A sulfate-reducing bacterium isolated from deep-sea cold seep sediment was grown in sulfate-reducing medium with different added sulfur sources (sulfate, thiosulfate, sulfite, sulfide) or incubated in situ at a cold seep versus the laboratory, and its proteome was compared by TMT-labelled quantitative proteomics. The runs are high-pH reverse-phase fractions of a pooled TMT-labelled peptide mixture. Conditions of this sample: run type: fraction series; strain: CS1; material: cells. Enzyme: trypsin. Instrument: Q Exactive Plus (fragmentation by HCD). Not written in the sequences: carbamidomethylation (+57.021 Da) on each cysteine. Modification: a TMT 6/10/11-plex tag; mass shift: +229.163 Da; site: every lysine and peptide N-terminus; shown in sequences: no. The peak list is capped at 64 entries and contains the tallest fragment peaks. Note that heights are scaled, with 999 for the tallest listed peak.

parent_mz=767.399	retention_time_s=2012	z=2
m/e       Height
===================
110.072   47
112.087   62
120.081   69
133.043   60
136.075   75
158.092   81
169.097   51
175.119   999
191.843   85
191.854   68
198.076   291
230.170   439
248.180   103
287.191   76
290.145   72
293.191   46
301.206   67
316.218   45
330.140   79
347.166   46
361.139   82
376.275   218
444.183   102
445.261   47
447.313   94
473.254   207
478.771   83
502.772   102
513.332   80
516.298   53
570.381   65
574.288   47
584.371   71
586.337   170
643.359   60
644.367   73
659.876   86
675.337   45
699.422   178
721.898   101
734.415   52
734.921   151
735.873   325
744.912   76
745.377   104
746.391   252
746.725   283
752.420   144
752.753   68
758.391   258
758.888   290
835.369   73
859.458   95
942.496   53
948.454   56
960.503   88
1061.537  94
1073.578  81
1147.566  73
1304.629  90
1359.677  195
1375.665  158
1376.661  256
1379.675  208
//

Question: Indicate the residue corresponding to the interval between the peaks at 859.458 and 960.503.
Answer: Gap: 101.045 | Match: threonine (T) | Residue mass: 101.048

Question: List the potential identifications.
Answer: GGELLCTLNGDR - 99%

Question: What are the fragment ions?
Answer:
112.087	immonium R-NH3
133.043	immonium C(cam)
158.092	y1-NH3
175.119	y1
230.170	intact tag
287.191	b1
290.145	y2
316.218	a2
330.140	y3-NH3
347.166	y3
444.183	y4-NH3
445.261	a3
473.254	b3
574.288	y5
586.337	b4
675.337	y6
699.422	b5
758.391	p-H2O^2
758.888	p-NH3^2
835.369	y7
859.458	b6
942.496	b7-H2O
948.454	y8
960.503	b7
1061.537	y9
1073.578	b8
1359.677	b11

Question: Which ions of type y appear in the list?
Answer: y1, y2, y3, y5, y6, y7, y8 and y9.

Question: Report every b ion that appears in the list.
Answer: b1, b3, b4, b5, b6, b7, b8 and b11.

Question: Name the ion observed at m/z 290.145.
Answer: The signal at m/z 290.145 is annotated y2: the last 2 residues (DR), charge 1+.